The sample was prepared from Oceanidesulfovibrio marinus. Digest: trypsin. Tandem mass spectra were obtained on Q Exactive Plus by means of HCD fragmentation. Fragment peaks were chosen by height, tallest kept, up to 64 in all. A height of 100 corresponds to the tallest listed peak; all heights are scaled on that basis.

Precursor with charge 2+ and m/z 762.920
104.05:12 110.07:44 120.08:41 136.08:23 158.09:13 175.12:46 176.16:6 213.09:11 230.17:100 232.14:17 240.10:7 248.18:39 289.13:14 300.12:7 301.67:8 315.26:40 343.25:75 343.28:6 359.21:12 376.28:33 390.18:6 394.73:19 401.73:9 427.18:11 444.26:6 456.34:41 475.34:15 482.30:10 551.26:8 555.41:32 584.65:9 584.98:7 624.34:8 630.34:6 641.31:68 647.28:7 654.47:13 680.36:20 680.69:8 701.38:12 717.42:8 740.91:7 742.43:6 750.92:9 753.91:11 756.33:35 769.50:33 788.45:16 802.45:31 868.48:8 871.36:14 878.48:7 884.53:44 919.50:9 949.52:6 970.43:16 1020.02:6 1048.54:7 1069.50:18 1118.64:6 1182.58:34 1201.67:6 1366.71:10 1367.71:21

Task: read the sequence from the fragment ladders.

Precursor at m/z 762.920 and 2+, hence neutral mass 1523.825 Da.

y series | from C-terminus | start H2O + H+ (19.018):
y1 175.12: +156.10 = R
y(n) 641.31: +466.19 = an unresolved gap
y(n) 756.33: +115.02 = D
y(n) 871.36: +115.03 = D
y(n) 970.43: +99.07 = V
y(n) 1069.50: +99.07 = V
y(n) 1182.58: +113.08 = L/I
Delta mass, final y ion to intact peptide (MH+): 342.25 = L/I with the terminal +229.16

b ions, from the N-terminus, starting at a proton (1.007):
b1 343.25: +342.24 = L/I with the terminal +229.16
b2 456.34: +113.09 = L/I
b3 555.41: +99.07 = V
b4 654.47: +99.06 = V
b5 769.50: +115.03 = D
b6 884.53: +115.03 = D

Result: (+229.16)-LLVVDD{466.19}R, incomplete where a mass is shown. I and L are not distinguished.

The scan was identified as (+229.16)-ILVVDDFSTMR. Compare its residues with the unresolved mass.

- FSTM: calculated 466.189, observed 466.19
Peptide mass: 1523.822 Da (calculated).

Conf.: 99%
Labelled peaks: 104.05 = M immonium | 120.08 = F immonium | 158.09 = y1-NH3 | 175.12 = y1 | 230.17 = cleaved tag | 289.13 = y2-NH3 | 315.26 = a1 | 343.25 = b1 | 390.18 = y3-NH3 | 427.18 = y7-H2O^2 | 456.34 = b2 | 555.41 = b3 | 641.31 = y5 | 654.47 = b4 | 753.91 = p-H2O^2 | 756.33 = y6 | 769.50 = b5 | 871.36 = y7 | 884.53 = b6 | 970.43 = y8 | 1069.50 = y9 | 1182.58 = y10 | 1201.67 = b9-H2O